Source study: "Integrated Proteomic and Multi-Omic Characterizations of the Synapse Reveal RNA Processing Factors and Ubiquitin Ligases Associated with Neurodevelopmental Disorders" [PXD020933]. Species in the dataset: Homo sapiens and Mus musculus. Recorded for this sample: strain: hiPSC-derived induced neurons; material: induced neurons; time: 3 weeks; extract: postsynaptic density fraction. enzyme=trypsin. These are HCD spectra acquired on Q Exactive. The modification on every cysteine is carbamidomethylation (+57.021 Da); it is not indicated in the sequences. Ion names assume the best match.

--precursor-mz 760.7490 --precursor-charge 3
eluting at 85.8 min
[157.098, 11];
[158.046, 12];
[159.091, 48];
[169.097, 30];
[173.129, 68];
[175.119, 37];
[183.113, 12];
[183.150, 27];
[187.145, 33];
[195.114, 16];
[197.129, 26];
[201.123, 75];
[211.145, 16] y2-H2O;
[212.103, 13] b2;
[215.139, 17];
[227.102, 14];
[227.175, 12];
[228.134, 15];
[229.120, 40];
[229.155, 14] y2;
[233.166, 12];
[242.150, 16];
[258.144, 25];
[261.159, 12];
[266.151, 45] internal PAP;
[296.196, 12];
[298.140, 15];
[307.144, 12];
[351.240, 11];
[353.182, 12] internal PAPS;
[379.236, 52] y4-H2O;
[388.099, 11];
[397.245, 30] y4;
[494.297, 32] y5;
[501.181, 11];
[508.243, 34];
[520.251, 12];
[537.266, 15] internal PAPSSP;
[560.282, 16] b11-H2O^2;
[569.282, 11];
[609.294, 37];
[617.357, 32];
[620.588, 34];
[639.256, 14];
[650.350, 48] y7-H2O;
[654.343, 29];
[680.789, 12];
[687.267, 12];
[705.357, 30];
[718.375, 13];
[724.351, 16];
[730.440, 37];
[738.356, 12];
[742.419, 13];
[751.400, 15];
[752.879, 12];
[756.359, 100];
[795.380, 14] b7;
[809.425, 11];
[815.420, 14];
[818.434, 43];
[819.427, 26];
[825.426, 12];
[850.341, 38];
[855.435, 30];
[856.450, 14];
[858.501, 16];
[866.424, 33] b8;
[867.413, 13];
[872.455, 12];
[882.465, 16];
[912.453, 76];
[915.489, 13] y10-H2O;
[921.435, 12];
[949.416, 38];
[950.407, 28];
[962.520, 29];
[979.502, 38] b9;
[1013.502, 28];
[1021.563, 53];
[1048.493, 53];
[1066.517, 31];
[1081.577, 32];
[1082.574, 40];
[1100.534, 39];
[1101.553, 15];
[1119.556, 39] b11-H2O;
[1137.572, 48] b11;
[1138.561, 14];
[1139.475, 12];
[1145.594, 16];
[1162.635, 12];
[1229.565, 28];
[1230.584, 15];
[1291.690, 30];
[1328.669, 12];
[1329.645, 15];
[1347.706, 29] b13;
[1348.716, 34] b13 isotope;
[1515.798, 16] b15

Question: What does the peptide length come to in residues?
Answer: A total of 23 residues.

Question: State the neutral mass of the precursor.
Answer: 2279.225 Da. Working: subtract the proton mass 1.00728 from the m/z, then multiply by 3.

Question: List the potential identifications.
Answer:
1) NPLFDHAALSAPLPAPSSPPALP - 90%